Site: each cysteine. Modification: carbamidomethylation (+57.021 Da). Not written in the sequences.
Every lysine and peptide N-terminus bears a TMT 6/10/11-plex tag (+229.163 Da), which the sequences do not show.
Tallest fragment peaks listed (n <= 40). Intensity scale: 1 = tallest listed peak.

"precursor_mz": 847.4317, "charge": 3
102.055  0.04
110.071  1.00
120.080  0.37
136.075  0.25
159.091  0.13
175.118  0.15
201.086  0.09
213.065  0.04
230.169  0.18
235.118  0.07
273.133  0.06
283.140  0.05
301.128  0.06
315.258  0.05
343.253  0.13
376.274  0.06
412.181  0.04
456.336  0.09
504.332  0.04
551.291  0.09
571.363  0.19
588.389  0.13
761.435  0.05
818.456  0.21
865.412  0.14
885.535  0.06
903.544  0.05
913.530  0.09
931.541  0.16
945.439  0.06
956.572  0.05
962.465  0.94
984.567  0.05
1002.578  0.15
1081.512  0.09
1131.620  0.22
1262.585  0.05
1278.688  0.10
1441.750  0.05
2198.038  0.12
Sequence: LIDW[+3.9949]GLAEFYHPGQEYNVR
Reliability: 0.90
Modifications: oxidation to kynurenine on W4
Formula: C115[13C]4H171N28[15N]O33
Theoretical neutral mass: 2539.2699 Da
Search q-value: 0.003
Neutral mass: 2539.273 Da
Labelled peaks: 102.06 = Imm-E; 110.07 = Imm-H; 120.08 = Imm-F; 136.08 = Imm-Y; 159.09 = Imm-W; 175.12 = y1; 201.09 = internal AE; 230.17 = cleaved tag; 235.12 = internal HP; 273.13 = internal YH-28; 283.14 = internal PGQ; 301.13 = internal YH; 315.26 = a1; 343.25 = b1; 412.18 = internal PGQE; 456.34 = b2; 551.29 = y4; 571.36 = b3; 761.44 = b4; 818.46 = b5; 865.41 = y7; 903.54 = a6; 913.53 = b6-18; 931.54 = b6; 945.44 = y8-17; 962.47 = y8; 984.57 = b7-18; 1002.58 = b7; 1081.51 = y9-18; 1131.62 = b8; 1262.59 = y10; 1278.69 = b9; 1441.75 = b10; 2198.04 = y18

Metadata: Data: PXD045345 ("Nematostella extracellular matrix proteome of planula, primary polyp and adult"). Species: Nematostella vectensis. Sample conditions: material: decellularized mesoglea (extracellular matrix). The peptides come from proteins digested with trypsin. Source instrument: Q Exactive.